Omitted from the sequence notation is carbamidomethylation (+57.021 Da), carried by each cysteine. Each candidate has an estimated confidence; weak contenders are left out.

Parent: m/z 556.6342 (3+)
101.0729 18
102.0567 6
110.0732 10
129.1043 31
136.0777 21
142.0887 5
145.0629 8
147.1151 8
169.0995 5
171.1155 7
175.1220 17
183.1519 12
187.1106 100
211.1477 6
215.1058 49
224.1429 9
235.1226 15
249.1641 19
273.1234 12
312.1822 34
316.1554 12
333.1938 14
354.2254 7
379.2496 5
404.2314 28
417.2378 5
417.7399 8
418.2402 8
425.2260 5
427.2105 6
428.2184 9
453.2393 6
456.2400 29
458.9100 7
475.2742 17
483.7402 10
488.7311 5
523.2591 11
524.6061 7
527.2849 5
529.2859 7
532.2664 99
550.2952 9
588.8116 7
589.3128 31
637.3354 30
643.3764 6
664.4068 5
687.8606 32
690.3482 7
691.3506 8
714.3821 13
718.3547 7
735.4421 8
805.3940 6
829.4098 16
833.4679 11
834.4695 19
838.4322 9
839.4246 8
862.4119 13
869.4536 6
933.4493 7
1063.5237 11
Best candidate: KHLWVAAGSENAAGTR
ID confidence: 99%
Alternative assignments: -
Mods: none
Theoretical neutral mass: 1666.8540 Da
Precursor mass error: +16.1 ppm
Bond coverage: 11 of 15
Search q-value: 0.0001
Stretches of unproven order: K1-L3, W4-V5, G14-T15
What each peak is: 687.8606 is b14-H2O++ | 589.3128 is y6 | 404.2314 is y4 | 475.2742 is y5 | 175.1220 is y1 | 333.1938 is y3 | 862.4119 is y9 | 110.0732 is immonium H | 735.4421 is b6 | 588.8116 is b11-NH3++ | 933.4493 is y10 | 718.3547 is y7 | 102.0567 is immonium E | 805.3940 is y8 | 664.4068 is b5 | 379.2496 is b3

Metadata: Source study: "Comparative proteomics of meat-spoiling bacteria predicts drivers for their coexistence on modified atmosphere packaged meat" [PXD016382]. Sample details: material: bacterial cells; medium: meat simulation medium; time: exponential growth phase. Protein cleavage by trypsin. Measured on Q Exactive HF-X (HCD).